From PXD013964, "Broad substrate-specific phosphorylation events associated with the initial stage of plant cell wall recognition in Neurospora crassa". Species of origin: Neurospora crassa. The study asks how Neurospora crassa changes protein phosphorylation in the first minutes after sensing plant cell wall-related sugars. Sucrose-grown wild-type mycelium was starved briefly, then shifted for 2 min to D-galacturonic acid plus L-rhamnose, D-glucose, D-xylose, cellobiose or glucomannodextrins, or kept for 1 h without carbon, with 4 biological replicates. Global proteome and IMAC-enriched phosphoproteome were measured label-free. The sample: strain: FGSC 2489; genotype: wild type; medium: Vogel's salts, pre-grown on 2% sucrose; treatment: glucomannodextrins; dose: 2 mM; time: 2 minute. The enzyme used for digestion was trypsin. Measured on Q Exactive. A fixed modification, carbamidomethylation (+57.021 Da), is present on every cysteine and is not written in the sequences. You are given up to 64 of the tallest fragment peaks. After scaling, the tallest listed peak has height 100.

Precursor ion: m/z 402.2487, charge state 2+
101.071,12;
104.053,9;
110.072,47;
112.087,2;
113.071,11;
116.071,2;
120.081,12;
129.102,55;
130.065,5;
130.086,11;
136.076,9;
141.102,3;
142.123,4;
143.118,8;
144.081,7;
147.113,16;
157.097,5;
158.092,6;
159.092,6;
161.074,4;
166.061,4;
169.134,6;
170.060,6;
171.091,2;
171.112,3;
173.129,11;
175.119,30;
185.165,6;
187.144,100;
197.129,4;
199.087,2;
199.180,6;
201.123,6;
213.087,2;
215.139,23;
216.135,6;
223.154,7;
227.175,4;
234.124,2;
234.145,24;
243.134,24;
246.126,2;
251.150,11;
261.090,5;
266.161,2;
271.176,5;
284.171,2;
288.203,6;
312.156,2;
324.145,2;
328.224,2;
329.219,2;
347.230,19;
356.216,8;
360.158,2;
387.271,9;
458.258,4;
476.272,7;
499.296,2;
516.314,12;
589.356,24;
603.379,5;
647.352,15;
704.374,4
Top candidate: TLLELSK
Confidence in the match: 0.99
Alternatives: nothing close
Monoisotopic mass: 802.4800 Da
Error: +3.5 ppm
Share of listed intensity explained: 46%
Residues whose order the peaks leave open: T1-L2
Fragment assignments:
y1	147.113
y2	234.145
y3	347.230
y4	476.272
y5	589.356
b2	215.139
b3	328.224
y1-18	129.102
y1-17	130.086
y2-18	216.135
y3-18	329.219
y4-18	458.258
b2-18	197.129
a2	187.144
int(LLE)	356.216